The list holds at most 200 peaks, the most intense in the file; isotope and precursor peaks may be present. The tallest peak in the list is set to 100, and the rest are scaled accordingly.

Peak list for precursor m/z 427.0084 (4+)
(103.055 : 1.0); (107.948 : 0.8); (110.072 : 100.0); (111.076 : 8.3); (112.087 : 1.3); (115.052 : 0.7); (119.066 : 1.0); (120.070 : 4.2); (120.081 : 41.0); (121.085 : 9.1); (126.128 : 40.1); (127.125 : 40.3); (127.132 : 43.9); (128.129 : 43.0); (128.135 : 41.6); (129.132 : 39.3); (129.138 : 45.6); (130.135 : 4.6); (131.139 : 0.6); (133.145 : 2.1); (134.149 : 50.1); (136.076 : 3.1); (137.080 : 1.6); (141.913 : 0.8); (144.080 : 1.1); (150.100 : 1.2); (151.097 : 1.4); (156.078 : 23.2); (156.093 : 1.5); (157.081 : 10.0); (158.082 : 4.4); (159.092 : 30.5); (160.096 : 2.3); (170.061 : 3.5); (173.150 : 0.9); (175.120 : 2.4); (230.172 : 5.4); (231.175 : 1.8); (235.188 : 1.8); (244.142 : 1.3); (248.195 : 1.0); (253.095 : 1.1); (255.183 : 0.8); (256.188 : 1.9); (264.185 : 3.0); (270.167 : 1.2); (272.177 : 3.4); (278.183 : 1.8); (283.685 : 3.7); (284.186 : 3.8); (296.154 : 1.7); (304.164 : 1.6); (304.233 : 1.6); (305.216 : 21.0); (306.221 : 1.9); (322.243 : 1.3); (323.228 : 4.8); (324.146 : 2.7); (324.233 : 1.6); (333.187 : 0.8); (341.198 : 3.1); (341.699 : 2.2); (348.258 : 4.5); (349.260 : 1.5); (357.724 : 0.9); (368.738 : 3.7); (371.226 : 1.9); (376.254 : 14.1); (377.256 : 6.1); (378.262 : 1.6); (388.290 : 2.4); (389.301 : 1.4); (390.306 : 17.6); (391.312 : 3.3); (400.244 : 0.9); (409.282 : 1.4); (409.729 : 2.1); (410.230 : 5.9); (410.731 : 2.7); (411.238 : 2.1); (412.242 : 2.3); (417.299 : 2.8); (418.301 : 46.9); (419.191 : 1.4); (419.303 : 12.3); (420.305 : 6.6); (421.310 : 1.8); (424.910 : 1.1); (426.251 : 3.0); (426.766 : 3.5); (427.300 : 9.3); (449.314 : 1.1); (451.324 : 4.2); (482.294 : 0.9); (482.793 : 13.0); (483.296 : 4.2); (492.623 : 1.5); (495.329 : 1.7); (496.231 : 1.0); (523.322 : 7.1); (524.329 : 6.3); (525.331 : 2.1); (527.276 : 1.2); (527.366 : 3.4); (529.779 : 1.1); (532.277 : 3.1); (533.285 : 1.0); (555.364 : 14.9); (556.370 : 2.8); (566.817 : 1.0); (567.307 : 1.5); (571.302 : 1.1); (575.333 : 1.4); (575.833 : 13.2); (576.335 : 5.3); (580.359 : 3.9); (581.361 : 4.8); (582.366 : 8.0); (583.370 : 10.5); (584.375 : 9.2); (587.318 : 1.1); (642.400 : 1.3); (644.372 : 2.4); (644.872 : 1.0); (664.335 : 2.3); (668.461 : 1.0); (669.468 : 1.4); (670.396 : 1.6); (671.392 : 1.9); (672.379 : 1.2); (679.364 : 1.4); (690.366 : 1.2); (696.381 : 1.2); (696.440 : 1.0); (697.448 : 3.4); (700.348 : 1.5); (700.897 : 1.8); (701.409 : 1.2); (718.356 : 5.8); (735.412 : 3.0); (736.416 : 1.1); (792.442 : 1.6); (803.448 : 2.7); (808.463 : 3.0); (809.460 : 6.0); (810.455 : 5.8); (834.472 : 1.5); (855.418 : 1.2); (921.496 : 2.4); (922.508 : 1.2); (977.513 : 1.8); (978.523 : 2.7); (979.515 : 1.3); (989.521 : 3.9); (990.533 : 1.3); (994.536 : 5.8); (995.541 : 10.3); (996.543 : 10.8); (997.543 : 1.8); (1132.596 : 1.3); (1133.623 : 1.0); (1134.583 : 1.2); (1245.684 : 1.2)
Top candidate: (tmtpro)-LHWIDREK(tmtpro), confident
Modified residues: a TMTpro tag on the N-terminus and a TMTpro tag on K8; Chemical formula: C66[13C]14H127N17[15N]4O19; Calculated mass: 1703.9968 Da; Error: +4.5 ppm; Explained intensity: 63%; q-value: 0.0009; Neutral mass: 1704.004 Da; Residues whose order the peaks leave open: I4-D5
Ion assignments: 110.07 = Imm-H, 111.08 = Imm-H 13C, 112.09 = Imm-R-NH3, 126.13 = reporter ion, 127.13 = reporter ion, 127.13 = reporter ion, 128.13 = reporter ion, 128.14 = reporter ion, 129.13 = reporter ion, 129.14 = reporter ion, 130.14 = reporter ion, 131.14 = reporter ion, 133.15 = reporter ion, 134.15 = reporter ion, 159.09 = Imm-W, 160.10 = Imm-W 13C, 278.18 = b2++, 296.15 = internal HW-CO, 305.22 = intact tag, 306.22 = intact tag 13C, 324.15 = internal HW, 368.74 = y3++, 371.23 = b3++, 390.31 = a1+, 391.31 = a1+ 13C, 418.30 = b1+, 419.30 = b1+ 13C, 420.31 = b1+ 13C2, 421.31 = b1+ 13C3, 451.32 = y1+, 482.79 = y5++, 483.30 = y5++ 13C, 527.37 = a2+, 555.36 = b2+, 556.37 = b2+ 13C, 571.30 = internal WIDR, 575.83 = y6++, 576.34 = y6++ 13C, 580.36 = y2+, 644.37 = y7++, 644.87 = y7++ 13C, 834.47 = y4-NH3+, 1133.62 = y6-NH3+

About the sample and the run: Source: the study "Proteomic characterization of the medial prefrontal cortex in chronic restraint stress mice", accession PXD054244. The biological source of the sample is Mus musculus. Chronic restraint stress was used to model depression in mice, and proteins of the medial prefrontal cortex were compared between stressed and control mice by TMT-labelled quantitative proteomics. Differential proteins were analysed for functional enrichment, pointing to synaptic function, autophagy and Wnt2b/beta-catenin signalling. The sample: material: medial prefrontal cortex. Protease for the digest: trypsin. Acquired on Orbitrap Fusion Lumos.